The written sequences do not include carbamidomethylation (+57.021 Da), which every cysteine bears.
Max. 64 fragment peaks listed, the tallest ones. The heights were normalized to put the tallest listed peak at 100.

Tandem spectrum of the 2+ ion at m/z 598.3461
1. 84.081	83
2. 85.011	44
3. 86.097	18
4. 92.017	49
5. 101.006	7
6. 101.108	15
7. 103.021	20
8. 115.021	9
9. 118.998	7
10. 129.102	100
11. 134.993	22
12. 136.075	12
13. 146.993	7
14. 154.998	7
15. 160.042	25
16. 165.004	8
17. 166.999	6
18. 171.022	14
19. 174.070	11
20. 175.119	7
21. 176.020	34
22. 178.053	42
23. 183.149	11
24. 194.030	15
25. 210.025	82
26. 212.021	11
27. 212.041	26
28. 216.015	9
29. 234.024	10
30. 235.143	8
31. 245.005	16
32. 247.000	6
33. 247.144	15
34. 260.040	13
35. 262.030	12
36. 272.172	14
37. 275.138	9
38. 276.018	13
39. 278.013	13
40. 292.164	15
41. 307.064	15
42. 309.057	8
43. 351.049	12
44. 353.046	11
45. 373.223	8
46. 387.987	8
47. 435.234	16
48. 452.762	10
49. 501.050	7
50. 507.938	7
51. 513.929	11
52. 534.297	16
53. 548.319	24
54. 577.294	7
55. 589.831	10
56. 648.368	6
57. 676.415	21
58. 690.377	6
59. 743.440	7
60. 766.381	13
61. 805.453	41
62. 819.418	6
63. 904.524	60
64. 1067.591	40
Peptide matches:
1) KYVEKLYPR (prob. 99%)
Calculated monoisotopic mass: 1194.6761 Da
Precursor mass error: +1.3 ppm
Explained intensity: 35%
Bond coverage: 8 of 8
Assigned peaks:
1. 84.081	83 immonium K-NH3
2. 85.011	44 unknown
3. 86.097	18 immonium L/I
4. 92.017	49 unknown
5. 101.006	7 unknown
6. 101.108	15 a1
7. 103.021	20 unknown
8. 115.021	9 unknown
9. 118.998	7 unknown
10. 129.102	100 unknown
11. 134.993	22 unknown
12. 136.075	12 immonium Y
13. 146.993	7 unknown
14. 154.998	7 unknown
15. 160.042	25 unknown
16. 165.004	8 unknown
17. 166.999	6 unknown
18. 171.022	14 unknown
19. 174.070	11 unknown
20. 175.119	7 y1
21. 176.020	34 unknown
22. 178.053	42 unknown
23. 183.149	11 unknown
24. 194.030	15 unknown
25. 210.025	82 unknown
26. 212.021	11 unknown
27. 212.041	26 unknown
28. 216.015	9 unknown
29. 234.024	10 unknown
30. 235.143	8 unknown
31. 245.005	16 unknown
32. 247.000	6 unknown
33. 247.144	15 unknown
34. 260.040	13 unknown
35. 262.030	12 unknown
36. 272.172	14 y2
37. 275.138	9 b2-NH3
38. 276.018	13 unknown
39. 278.013	13 unknown
40. 292.164	15 b2
41. 307.064	15 unknown
42. 309.057	8 unknown
43. 351.049	12 unknown
44. 353.046	11 unknown
45. 373.223	8 b3-H2O
46. 387.987	8 unknown
47. 435.234	16 y3
48. 452.762	10 y7^2+
49. 501.050	7 unknown
50. 507.938	7 unknown
51. 513.929	11 unknown
52. 534.297	16 y8^2+
53. 548.319	24 y4
54. 577.294	7 unknown
55. 589.831	10 parent-NH3^2+
56. 648.368	6 b5
57. 676.415	21 y5
58. 690.377	6 unknown
59. 743.440	7 b6-H2O
60. 766.381	13 unknown
61. 805.453	41 y6
62. 819.418	6 unknown
63. 904.524	60 y7
64. 1067.591	40 y8

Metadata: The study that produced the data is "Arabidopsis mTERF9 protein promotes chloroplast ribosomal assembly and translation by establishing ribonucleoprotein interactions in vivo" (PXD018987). The sample derives from Arabidopsis thaliana. The digestion used trypsin. Data were collected on Q Exactive.